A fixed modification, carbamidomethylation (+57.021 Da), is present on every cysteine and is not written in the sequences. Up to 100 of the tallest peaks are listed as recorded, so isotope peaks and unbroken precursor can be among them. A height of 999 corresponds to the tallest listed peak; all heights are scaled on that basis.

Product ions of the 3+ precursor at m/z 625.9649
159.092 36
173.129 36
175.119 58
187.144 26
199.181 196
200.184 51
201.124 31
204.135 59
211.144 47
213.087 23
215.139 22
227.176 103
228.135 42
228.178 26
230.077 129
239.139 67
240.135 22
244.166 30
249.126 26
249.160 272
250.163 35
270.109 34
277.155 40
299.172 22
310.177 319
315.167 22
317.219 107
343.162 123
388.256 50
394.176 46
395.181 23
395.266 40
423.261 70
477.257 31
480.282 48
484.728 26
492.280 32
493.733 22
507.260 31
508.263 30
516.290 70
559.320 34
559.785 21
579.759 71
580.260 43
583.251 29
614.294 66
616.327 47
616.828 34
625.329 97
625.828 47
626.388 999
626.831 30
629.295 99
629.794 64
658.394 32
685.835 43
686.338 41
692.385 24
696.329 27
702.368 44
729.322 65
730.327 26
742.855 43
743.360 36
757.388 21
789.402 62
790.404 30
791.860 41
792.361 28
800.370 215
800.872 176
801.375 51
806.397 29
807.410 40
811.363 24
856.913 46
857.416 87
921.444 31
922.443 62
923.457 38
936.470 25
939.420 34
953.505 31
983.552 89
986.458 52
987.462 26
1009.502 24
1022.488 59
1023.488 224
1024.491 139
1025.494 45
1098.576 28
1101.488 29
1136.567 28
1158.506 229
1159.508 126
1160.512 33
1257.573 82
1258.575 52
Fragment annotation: y1 at 175.12; y4 at 614.29; y5 at 729.32; y6 at 857.42; y7 at 986.46; y7++ at 493.73; y8 at 1101.49; y9 at 1158.51; y9++ at 579.76; y10 at 1257.57; y10++ at 629.30; y11++ at 685.84; y12++ at 742.86; y13++ at 800.37; y14++ at 856.91; b2 at 277.16; y7-H2O++ at 484.73; y13-NH3++ at 791.86; b7-H2O at 757.39; b12-H2O++ at 696.33; a2 at 249.16; internal IDN at 343.16; a2 iso1 at 250.16; y9++ iso1 at 580.26; y10++ iso1 at 629.79; y11++ iso1 at 686.34; y5 iso1 at 730.33; y12++ iso1 at 743.36; y13-NH3++ iso1 at 792.36; y13++ iso1 at 800.87; y13++ iso2 at 801.38; y7 iso1 at 987.46; y9 iso1 at 1159.51; y9 iso2 at 1160.51; y10 iso1 at 1258.58
Candidate: YIDNLVGDEKDFYER (confidence 0.99)
Intensity explained: 36%
Neutral mass: 1874.873 Da
Residues whose order the peaks leave open: F12-E14
Further peaks fit a co-eluting peptide: GPDPDLVAIAER (2+), giving b3 at 270.11; y5 at 559.32; y6 at 658.39; y9 at 983.55; y10 at 1098.58

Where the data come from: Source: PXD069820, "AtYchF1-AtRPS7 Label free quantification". The analysed material came from Arabidopsis thaliana. Experimental condition: material: whole seedlings; time: 11 days old. Cleaved with trypsin. The peptide ions were fragmented by HCD; the mass spectrometer was Orbitrap Fusion Lumos.